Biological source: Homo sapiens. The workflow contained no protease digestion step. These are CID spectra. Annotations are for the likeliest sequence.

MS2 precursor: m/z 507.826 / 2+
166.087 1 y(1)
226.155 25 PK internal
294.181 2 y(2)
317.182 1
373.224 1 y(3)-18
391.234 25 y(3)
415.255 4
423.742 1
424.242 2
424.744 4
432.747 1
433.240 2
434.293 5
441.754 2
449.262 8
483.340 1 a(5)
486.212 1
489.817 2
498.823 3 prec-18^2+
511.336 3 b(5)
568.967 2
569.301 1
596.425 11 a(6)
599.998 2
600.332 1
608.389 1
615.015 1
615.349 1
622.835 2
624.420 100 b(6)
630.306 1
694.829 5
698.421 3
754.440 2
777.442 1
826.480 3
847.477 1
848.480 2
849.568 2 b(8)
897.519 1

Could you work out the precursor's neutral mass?
Computed: 1013.637 Da. Method: (m/z − 1.00728) × 2.

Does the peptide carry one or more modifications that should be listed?
No, none.

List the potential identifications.
IRAGLIPKF
Chance of being right: 0.99

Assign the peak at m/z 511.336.
The peak at m/z 511.336 is assigned to b(5), which represents the first 5 residues (IRAGL), charge 1+.

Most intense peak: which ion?
You are looking at b(6) at m/z 624.420, which corresponds to the first 6 residues (IRAGLI), charge 1+.